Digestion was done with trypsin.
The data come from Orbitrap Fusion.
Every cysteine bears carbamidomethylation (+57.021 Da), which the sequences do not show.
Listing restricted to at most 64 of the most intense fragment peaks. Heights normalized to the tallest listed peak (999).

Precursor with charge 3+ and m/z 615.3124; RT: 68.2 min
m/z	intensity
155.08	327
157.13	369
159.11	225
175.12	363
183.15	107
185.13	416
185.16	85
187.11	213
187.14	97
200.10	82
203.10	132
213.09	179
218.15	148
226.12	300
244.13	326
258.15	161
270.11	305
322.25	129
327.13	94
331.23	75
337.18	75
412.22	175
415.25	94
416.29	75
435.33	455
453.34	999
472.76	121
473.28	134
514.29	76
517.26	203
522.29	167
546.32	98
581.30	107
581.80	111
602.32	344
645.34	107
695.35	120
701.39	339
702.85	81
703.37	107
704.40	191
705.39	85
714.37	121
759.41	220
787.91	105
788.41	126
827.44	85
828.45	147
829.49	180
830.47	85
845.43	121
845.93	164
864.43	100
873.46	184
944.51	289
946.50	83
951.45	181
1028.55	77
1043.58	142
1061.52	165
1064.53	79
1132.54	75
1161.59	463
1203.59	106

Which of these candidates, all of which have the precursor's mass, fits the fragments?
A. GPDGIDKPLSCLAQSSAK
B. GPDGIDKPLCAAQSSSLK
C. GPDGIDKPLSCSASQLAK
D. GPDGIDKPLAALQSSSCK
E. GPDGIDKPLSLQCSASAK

Option C.

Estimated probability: 0.99
Peak annotations: 155.08 b2, 218.15 y2, 270.11 b3, 327.13 b4, 331.23 y3, 546.32 y5, 581.30 y11²⁺, 581.80 y11²⁺ isotope, 645.34 y12²⁺, 702.85 y13²⁺, 704.40 y7, 759.41 y14²⁺, 787.91 y15²⁺, 788.41 y15²⁺ isotope, 845.43 y16²⁺, 845.93 y16²⁺ isotope, 864.43 y8, 951.45 y9, 1064.53 y10, 1161.59 y11
Apparently also in the isolation window: ALVDKVEQVAR (2+, m/z 614.36): 175.12 y1, 185.13 b2, 473.28 y4, 602.32 y5, 701.39 y6, 829.49 y7, 944.51 y8, 1043.58 y9